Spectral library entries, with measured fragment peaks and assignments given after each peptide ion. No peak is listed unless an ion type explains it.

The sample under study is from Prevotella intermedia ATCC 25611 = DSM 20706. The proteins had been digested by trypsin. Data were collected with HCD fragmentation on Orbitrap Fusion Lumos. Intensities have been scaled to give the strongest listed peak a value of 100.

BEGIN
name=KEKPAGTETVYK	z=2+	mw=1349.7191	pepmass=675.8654
m/z	abundance	assignment
129.102	100.0	y1-H2O
130.086	17.0	y1-NH3
136.075	17.1	imm. Y
147.113	35.4	y1
240.134	52.0	b2-H2O
258.144	19.2	b2
310.176	23.6	y2
386.240	16.5	b3
547.300	26.5	y10 2+
602.809	17.7	b11 2+
667.360	19.2	prec-NH3 2+
841.450	15.3	b8
868.445	26.0	y8
965.494	80.3	y9
1041.560	16.3	b10
1093.591	23.3	y10
1204.615	21.5	b11
END
Certainty: confident

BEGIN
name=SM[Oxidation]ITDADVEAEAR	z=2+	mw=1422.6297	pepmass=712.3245
m/z	abundance	assignment
102.055	23.8	imm. E
235.075	99.6	b2
348.159	16.3	b3
446.237	16.7	y4
674.347	31.3	y6
789.375	25.4	y7
860.413	43.7	y8
975.439	46.2	y9
1076.487	100.0	y10
1189.569	67.1	y11
END
Certainty: confident

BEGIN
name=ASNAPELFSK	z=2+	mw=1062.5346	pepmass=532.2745
m/z	abundance	assignment
84.081	1.3	imm. K-NH3
86.097	2.1	imm. L/I
87.056	23.8	imm. N
120.082	2.0	imm. F
129.103	3.7	y1-H2O
130.087	1.7	y1-NH3
131.082	13.9	a2
141.067	3.8	b2-H2O
147.114	5.0	y1
158.094	11.6	internal-NA-CO
159.078	13.4	b2
186.089	8.2	internal-NA
199.109	1.3	internal-PE-CO
202.084	8.7	internal-SN
216.136	1.6	y2-H2O
227.104	7.0	internal-PE
234.147	10.7	y2
245.127	1.8	a3
255.111	8.9	b3-H2O
273.122	27.8	b3
316.164	8.0	a4
326.149	2.4	b4-H2O
340.190	12.4	internal-PEL
344.160	10.9	b4
360.703	14.4	y6 2+
381.217	15.3	y3
396.223	1.8	y7 2+
411.228	1.3	internal-APEL
487.259	5.9	internal-PELF
494.302	13.0	y4
574.292	3.6	internal-PELFS
605.335	1.7	y5-H2O
623.345	7.2	y5
702.389	4.2	y6-H2O
720.399	100.0	y6
791.437	21.9	y7
888.454	5.1	y8-NH3
905.481	15.2	y8
975.488	4.7	y9-NH3
992.513	2.8	y9
END
Certainty: confident

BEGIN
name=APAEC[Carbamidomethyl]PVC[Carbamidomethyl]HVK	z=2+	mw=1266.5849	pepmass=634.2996
m/z	abundance	assignment
110.071	28.2	imm. H
129.102	42.2	y1-H2O
130.086	9.4	y1-NH3
141.102	50.4	a2
147.113	20.6	y1
169.097	59.5	b2
240.134	26.1	b3
298.140	27.6	internal-PAE
369.176	25.0	b4
383.239	21.7	y3
450.215	13.2	y7 2+
458.172	14.1	internal-PAEC[Carbamidomethyl]
543.269	17.8	y4
593.289	12.5	internal-PVC[Carbamidomethyl]HV
598.782	87.2	y10 2+
739.392	100.0	y6
899.423	47.4	y7
1010.463	13.5	y8-H2O
1028.463	50.1	y8
1099.505	56.3	y9
END
Certainty: confident

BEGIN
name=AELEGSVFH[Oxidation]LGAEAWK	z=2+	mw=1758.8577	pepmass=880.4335
m/z	abundance	assignment
110.071	38.5	imm. H
120.081	40.9	imm. F
129.102	61.9	y1-H2O
130.086	30.8	y1-NH3
147.113	54.1	y1
159.092	54.6	imm. W
171.112	14.7	internal-LG
173.092	24.5	a2
187.071	13.4	internal-EG
201.087	58.5	b2
215.139	38.2	internal-EL-CO
225.124	14.2	internal-EL-H2O
243.134	25.6	internal-EL
247.145	11.2	internal-VF
314.171	31.0	b3
333.194	26.2	y2
400.198	13.8	internal-VFH[Oxidation]
404.230	29.4	y3
661.334	15.5	y6
774.416	100.0	y7
927.468	55.4	y8
986.459	33.5	b9
1074.535	29.1	y9
1317.651	25.8	y12
1356.646	17.4	b13
1399.695	16.8	a14
1427.671	24.2	b14
END
Certainty: fairly confident